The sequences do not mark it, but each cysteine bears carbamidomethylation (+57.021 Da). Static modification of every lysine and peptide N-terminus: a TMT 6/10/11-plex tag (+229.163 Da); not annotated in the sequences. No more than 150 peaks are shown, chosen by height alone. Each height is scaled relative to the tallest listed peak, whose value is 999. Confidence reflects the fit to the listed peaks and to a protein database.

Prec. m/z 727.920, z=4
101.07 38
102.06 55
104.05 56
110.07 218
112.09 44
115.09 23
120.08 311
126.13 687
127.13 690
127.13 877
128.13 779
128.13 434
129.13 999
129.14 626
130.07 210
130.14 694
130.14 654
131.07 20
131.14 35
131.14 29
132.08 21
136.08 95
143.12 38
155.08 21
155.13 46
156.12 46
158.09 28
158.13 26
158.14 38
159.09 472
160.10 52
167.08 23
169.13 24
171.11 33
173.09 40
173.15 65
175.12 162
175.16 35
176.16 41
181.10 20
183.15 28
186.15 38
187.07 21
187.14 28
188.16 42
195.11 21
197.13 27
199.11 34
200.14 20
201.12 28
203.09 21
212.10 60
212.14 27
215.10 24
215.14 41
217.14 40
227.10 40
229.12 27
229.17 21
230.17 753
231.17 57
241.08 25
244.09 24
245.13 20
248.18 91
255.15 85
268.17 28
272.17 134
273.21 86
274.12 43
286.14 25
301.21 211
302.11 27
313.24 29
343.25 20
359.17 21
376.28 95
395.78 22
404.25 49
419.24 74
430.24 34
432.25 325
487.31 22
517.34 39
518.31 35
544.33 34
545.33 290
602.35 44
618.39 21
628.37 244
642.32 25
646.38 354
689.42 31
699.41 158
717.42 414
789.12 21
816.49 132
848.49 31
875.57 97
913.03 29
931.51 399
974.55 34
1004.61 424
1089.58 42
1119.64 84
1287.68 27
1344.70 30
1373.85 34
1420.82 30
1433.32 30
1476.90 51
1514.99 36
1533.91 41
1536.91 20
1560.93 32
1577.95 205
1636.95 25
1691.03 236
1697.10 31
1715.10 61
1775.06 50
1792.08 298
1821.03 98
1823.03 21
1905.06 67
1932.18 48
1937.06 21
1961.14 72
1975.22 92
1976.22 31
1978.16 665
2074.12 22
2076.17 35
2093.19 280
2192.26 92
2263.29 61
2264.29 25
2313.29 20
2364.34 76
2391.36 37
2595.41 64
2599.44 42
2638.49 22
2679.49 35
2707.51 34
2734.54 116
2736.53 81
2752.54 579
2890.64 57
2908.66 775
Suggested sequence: AMLTAVDWTLTKDEKVFPR - very strong
PTMs: only the fixed ones
Molecular formula: C125[13C]12H221N28[15N]3O35S
Calculated monoisotopic mass: 2907.6501 Da
Explained intensity: 81%
Bond coverage: 18 of 18
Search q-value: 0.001
Species: Homo sapiens
Residues the ladder does not order: none
Fragment ions:
102.06	imm E
104.05	imm M
112.09	imm R-NH3
120.08	imm F
126.13	reporter ion
127.13	reporter ion
127.13	reporter ion
128.13	reporter ion
128.13	reporter ion
129.13	reporter ion
129.14	reporter ion
130.14	reporter ion
130.14	reporter ion
131.14	reporter ion
131.14	reporter ion
143.12	AV-CO internal
155.08	TA-H2O internal
158.09	y1-NH3
159.09	imm W
160.10	imm W isotope
171.11	AV internal
173.09	TA internal
175.12	y1
187.14	LT-CO internal
197.13	LT-H2O internal
215.10	VD internal
215.14	LT internal
217.14	ML-CO internal
230.17	intact tag
231.17	intact tag isotope
245.13	ML internal
255.15	y2-NH3
272.17	y2
273.21	a1
274.12	DW-CO internal
286.14	AVD internal
301.21	b1
302.11	DW internal
404.25	a2
419.24	y3
432.25	b2
487.31	EK internal
517.34	a3
518.31	y4
545.33	b3
618.39	a4
628.37	b4-H2O
646.38	b4
689.42	a5
699.41	b5-H2O
717.42	b5
816.49	b6
875.57	y5
931.51	b7
1004.61	y6
1119.64	y7
1476.90	y8
1560.93	y9-NH3
1577.95	y9
1691.03	y10
1775.06	y11-NH3
1792.08	y11
1905.06	b13
1961.14	y12-NH3
1978.16	y12
2076.17	y13-NH3
2093.19	y13
2192.26	y14
2263.29	y15
2264.29	y15 isotope
2364.34	y16
2391.36	b15
2734.54	b18
2908.66	parent

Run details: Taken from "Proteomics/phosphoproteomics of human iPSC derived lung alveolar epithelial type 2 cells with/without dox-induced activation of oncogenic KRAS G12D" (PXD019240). Sample from Homo sapiens. Conditions of this sample: strain: iPSC line with NKX2-1 GFP and SFTPC tdTomato reporters; material: iPSC-derived alveolar epithelial type 2 cells; genotype: doxycycline-inducible KRAS G12D in AAVS1; extract: whole proteome; tmt mix: doxycycline vs vehicle. Peptides were produced with trypsin as the protease. Mass spectrometer used: Q Exactive HF-X. Peaks come from MaxQuant's processed lists, in which most multiply charged fragments are given as 1+.